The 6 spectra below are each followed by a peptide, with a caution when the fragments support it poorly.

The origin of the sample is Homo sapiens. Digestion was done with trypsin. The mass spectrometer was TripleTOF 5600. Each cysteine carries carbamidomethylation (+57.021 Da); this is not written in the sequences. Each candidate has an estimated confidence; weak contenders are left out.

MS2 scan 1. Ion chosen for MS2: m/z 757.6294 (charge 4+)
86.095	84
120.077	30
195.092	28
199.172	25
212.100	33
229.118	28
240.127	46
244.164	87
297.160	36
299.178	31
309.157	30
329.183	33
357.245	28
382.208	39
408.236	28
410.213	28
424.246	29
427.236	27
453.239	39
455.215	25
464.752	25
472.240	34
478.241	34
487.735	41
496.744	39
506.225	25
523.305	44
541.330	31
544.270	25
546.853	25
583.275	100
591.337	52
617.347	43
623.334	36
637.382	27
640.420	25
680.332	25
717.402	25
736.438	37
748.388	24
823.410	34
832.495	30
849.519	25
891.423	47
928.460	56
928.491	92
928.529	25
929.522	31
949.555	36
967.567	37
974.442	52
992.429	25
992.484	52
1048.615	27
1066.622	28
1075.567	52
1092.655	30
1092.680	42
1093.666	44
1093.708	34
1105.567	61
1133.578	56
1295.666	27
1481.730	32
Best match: VPEEQPPNTLIGSLAADYGFPDVGHLYK
Probability correct: 90%
Also possible: none close
Peaks accounted for: 583.28 [b(5)] | 928.49 [y(8)] | 86.10 [imm L/I] | 1105.57 [b(10)] | 974.44 [b(9)-H2O] | 992.48 [b(9)] | 1075.57 [y(9)] | 891.42 [b(8)] | 617.35 [y(5)] | 329.18 [NTL internal] | 1481.73 [y(13)] | 309.16 [PPN internal] | 1295.67 [y(11)] | 680.33 [b(6)] | 464.75 [y(8)^2] | 455.22 [b(4)]

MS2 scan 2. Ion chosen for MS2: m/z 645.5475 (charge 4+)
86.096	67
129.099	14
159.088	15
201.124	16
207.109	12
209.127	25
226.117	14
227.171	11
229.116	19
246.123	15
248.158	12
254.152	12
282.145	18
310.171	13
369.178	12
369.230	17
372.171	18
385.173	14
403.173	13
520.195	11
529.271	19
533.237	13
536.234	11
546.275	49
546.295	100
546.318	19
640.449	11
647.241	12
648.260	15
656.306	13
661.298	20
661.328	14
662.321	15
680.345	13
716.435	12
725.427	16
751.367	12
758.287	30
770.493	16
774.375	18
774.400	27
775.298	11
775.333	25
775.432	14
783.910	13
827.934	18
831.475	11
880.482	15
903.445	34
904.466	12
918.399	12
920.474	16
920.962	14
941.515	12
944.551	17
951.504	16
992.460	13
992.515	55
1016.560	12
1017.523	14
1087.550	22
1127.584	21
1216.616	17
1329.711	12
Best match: MSNWQGAIDSCLEALELDPSNTK
Probability correct: 90%
Also possible: none close
Peaks accounted for: 546.30 [y(5)] | 86.10 [imm L/I] | 903.45 [y(8)] | 758.29 [b(7)-NH3] | 774.40 [y(7)] | 775.33 [b(7)] | 1087.55 [y(10)] | 529.27 [y(5)-NH3] | 372.17 [WQG internal] | 1216.62 [y(11)] | 661.33 [y(6)] | 1329.71 [y(12)] | 248.16 [y(2)]

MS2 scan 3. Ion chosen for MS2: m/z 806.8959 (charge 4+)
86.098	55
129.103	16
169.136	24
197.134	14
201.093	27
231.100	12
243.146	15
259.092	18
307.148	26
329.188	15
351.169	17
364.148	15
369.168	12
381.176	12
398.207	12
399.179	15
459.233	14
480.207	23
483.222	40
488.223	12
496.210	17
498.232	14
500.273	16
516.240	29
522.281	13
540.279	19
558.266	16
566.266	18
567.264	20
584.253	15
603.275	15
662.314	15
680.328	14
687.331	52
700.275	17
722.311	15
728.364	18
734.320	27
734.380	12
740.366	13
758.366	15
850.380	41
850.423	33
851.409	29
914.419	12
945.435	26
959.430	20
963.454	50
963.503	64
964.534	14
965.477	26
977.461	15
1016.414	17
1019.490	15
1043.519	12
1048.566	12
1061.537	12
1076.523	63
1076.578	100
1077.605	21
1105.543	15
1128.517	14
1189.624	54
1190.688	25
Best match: KGTDGVEYLLIPVDNGTLTDFLEKEEEEA
Probability correct: 60%
Also possible: anything else, probability 40%
Peaks accounted for: 1076.58 [b(10)] | 86.10 [imm L/I] | 1189.62 [b(11)] | 687.33 [b(7)] | 850.38 [b(8)] | 483.22 [PVDNG internal] | 734.32 [y(6)] | 480.21 [y(8)-NH3^2] | 959.43 [y(8)-NH3] | 540.28 [b(6)-H2O] | 500.27 [LEKE internal] | 364.15 [TDF internal] | 1048.57 [a(10)]

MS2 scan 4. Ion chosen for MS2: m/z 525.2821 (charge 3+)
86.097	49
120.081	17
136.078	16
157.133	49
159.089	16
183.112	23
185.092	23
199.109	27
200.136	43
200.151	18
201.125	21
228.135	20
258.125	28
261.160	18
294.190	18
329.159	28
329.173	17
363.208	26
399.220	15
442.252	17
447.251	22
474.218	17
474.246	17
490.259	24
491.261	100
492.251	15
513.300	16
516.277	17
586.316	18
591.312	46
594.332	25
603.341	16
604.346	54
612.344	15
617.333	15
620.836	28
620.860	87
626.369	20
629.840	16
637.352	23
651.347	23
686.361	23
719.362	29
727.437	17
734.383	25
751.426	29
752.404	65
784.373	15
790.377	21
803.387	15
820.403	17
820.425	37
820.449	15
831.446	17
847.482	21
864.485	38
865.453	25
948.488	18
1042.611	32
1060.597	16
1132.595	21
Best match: AIWAALQTQTSNAAK
Probability correct: 90%
Also possible: none close
Peaks accounted for: 157.13 [a(2)] | 86.10 [imm L/I] | 591.31 [y(6)] | 820.43 [y(8)] | 719.36 [y(7)] | 490.26 [y(5)] | 686.36 [y(13)-H2O^2] | 1132.60 [y(11)] | 201.13 [y(2)-NH3] | 626.37 [b(6)] | 948.49 [y(9)] | 442.25 [b(4)] | 803.39 [y(8)-NH3]

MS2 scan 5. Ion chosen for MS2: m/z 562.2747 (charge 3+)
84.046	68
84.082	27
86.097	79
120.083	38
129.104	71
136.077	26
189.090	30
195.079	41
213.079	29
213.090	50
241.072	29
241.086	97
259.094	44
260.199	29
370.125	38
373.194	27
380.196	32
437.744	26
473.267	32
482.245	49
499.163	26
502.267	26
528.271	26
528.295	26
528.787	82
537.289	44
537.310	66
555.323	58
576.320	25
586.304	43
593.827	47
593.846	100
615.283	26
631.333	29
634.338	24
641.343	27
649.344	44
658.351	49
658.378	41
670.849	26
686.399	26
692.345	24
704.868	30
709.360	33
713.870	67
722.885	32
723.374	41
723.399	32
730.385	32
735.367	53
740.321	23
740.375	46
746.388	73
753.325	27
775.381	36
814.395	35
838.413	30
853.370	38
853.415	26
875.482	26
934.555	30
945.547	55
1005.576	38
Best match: [Gln->pyro-Glu]-QEEELQAKDEELLK
Probability correct: 99%
Also possible: none close
Peaks accounted for: 593.85 [y(10)^2] | 241.09 [b(2)] | 528.79 [y(9)-NH3^2] | 86.10 [imm L/I] | 746.39 [y(6)] | 129.10 [y(1)-H2O] | 713.87 [y(12)-H2O^2] | 213.09 [a(2)] | 658.35 [y(11)^2] | 649.34 [y(11)-H2O^2] | 537.29 [y(9)^2] | 370.13 [b(3)] | 473.27 [y(8)^2] | 722.89 [y(12)^2] | 260.20 [y(2)] | 84.08 [imm K-NH3] | 528.30 [y(9)-H2O^2] | 437.74 [y(7)^2] | 499.16 [b(4)] | 740.32 [b(6)]

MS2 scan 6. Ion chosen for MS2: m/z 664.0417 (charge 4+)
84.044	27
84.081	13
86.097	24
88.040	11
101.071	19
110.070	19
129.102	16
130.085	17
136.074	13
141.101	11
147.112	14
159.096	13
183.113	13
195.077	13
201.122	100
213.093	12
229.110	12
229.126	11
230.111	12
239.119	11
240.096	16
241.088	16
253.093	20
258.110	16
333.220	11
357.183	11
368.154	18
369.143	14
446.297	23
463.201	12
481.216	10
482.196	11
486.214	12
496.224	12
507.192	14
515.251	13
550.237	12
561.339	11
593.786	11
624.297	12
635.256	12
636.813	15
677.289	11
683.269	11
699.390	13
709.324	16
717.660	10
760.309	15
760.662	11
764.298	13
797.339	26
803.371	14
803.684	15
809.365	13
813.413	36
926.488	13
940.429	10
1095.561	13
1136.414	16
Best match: DLQEQQEHEEDSGSDLDHDLSVK
Probability correct: 90%
Also possible: none close
Peaks accounted for: 201.12 [a(2)] | 813.41 [y(7)] | 84.04 [imm E-H2O] | 86.10 [imm L/I] | 446.30 [y(4)] | 101.07 [imm Q] | 110.07 [imm H] | 130.09 [y(1)-NH3] | 129.10 [y(1)-H2O] | 636.81 [y(12)^2] | 147.11 [y(1)] | 926.49 [y(8)] | 84.08 [imm K-NH3] | 486.21 [b(4)] | 333.22 [y(3)] | 88.04 [a(1)] | 357.18 [b(3)]